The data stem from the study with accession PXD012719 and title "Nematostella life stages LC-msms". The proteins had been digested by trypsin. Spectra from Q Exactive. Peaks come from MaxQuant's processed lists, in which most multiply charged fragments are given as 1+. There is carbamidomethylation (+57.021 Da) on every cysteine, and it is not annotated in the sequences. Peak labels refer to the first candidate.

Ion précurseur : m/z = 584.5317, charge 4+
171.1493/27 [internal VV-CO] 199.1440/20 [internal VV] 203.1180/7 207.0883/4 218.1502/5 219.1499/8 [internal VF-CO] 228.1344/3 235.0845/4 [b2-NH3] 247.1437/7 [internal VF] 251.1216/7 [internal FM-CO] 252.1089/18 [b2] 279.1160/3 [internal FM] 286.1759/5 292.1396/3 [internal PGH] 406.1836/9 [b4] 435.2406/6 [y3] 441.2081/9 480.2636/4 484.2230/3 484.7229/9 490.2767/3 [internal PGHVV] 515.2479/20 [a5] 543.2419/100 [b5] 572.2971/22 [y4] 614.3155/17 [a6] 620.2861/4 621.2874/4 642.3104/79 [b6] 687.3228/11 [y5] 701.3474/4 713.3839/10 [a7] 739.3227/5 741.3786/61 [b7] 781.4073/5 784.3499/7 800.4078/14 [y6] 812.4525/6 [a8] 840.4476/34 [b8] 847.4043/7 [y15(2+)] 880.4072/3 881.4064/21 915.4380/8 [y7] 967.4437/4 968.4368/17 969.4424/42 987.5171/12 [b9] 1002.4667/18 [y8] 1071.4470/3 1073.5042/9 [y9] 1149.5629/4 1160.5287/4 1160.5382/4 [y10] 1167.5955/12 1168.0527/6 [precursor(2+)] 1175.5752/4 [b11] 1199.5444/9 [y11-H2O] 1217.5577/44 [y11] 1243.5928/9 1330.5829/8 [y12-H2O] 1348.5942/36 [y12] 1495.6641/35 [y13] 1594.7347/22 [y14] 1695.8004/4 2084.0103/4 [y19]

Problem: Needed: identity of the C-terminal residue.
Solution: Lysine, K.

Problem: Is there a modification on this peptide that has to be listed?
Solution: No modification to report.

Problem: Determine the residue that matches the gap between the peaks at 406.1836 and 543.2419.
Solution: Measured gap 137.0583 versus residue mass 137.0589: a match to histidine (H).

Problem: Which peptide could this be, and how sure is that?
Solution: HNPGHVVVFMGSASDIDHCKK
Conf.: 0.99

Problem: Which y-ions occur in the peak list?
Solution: y3, y4, y5, y6, y7, y8, y9, y10, y11, y12, y13, y14, y15 and y19.

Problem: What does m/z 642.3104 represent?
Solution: For m/z 642.3104, the assignment is b6: the first 6 residues (HNPGHV), charge 1+.

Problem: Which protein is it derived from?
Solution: PurE domain-containing protein (NEMVEDRAFT_v1g142804, A7T273), residues 260 to 280.